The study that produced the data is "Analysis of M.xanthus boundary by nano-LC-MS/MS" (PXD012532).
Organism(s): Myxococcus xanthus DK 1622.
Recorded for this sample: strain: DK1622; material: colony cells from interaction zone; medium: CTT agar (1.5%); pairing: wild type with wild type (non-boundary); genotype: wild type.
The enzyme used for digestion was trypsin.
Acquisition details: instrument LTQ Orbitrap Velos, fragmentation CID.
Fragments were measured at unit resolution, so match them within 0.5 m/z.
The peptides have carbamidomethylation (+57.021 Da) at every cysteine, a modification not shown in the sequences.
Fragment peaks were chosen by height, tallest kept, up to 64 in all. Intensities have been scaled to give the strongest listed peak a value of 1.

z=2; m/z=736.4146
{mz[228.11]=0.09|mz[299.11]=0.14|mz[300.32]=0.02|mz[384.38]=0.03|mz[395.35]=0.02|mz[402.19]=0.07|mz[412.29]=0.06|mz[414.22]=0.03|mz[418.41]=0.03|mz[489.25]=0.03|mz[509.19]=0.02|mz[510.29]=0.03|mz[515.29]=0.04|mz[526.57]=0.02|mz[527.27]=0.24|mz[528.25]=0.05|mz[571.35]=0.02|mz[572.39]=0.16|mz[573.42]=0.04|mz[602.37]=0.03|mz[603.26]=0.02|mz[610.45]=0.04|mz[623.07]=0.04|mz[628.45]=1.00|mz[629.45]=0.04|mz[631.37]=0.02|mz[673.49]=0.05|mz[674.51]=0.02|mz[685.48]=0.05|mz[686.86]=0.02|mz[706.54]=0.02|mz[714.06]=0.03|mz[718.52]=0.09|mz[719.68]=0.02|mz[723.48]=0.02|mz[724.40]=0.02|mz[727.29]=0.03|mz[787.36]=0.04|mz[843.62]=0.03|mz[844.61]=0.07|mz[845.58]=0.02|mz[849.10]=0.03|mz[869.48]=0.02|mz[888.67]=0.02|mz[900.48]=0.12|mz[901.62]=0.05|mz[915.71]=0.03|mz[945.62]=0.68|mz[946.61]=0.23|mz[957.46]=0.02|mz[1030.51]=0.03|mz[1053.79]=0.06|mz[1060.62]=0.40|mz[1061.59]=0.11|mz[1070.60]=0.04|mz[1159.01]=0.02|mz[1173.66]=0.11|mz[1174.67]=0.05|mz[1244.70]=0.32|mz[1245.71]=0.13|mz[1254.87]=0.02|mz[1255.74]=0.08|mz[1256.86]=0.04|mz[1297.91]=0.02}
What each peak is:
ion	m/z
y9	945.62
y10	1060.62
y12	1244.70
b5	527.27
y9 13C	946.61
y6	572.39
b3	299.11
y12 13C	1245.71
b8	900.48
y10 13C	1061.59
y11	1173.66
b2	228.11
y4	402.19
b4	412.29
b8 13C	901.62
y7	685.48
y11 13C	1174.67
b5 13C	528.25
b7	787.36
y6 13C	573.42
b10	1070.60
y5	515.29
b5-NH3	510.29
b9	957.46
b5-H2O	509.19
y13^2+	686.86
Proposed sequence: VQALDPYLGLGGLR
Confidence: 0.99
Runners-up: none found
Chemical formula: C67H110N18O19
Explained intensity: 60%
Protein's organism: Myxococcus xanthus
Precursor neutral mass: 1470.815 Da
Stretches of unproven order: P6-Y7, G11-R14